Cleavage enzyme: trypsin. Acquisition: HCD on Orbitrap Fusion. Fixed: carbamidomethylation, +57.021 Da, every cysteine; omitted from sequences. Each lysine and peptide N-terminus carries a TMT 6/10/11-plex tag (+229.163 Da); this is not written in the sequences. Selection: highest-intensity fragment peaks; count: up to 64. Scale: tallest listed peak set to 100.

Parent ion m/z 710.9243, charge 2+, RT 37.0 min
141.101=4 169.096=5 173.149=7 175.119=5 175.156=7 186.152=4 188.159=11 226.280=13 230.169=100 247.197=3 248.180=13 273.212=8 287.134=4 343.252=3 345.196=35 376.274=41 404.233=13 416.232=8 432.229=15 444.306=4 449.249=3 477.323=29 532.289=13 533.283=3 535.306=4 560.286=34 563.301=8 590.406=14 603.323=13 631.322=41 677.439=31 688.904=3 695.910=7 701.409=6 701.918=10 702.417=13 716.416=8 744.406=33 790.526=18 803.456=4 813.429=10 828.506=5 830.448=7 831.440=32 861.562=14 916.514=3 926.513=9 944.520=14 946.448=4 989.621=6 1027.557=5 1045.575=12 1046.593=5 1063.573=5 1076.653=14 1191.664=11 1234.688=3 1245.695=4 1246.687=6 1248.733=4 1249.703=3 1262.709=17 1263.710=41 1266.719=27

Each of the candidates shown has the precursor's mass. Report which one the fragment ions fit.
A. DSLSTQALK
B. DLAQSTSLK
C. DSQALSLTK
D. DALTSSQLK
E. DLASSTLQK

Selected: C, DSQALSLTK. The b and y ion matches total 6 for A, 6 for B, 16 for C, 5 for D and 4 for E.

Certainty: 99%
Ion assignments: tag ion at 230.169 | int(SQA) at 287.134 | b1 at 345.196 | y1 at 376.274 | a2 at 404.233 | b2 at 432.229 | y2 at 477.323 | a3 at 532.289 | b3 at 560.286 | y3 at 590.406 | b4 at 631.322 | y4 at 677.439 | precursor-18^2+ at 701.918 | precursor-17^2+ at 702.417 | a5 at 716.416 | b5 at 744.406 | y5 at 790.526 | b6-18 at 813.429 | b6 at 831.440 | y6 at 861.562 | b7-18 at 926.513 | b7 at 944.520 | y7 at 989.621 | b8-18 at 1027.557 | b8 at 1045.575 | y8 at 1076.653